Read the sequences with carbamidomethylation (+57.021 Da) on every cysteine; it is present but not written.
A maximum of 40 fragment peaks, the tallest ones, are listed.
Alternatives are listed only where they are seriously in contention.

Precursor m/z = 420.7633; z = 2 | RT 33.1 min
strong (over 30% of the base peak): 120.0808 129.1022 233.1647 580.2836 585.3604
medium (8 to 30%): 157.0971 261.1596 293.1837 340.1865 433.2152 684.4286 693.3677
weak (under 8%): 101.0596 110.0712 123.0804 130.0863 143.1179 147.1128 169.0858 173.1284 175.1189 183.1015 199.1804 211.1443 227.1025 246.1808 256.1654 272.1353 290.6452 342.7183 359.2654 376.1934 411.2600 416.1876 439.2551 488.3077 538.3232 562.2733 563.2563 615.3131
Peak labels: a(2) at 129.1022, y(1)-NH3 at 130.0863, y(1) at 147.1128, b(2) at 157.0971, y(2) at 246.1808, b(3) at 256.1654, y(5)^2 at 293.1837, int PQ(deam)L at 340.1865, y(6)^2 at 342.7183, y(3) at 359.2654, int VPQ(deam)L at 439.2551, y(4) at 488.3077, y(5) at 585.3604, y(6) at 684.4286
Sequence: GVVPQ(deam)LVK (99%)
Chemical formula: C39H69N9O11
Precursor error: +0.5 ppm
Bonds covered: 6 of 7
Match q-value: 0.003

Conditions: The protease used was trypsin. Fragmentation: HCD; instrument: Orbitrap Exploris 480.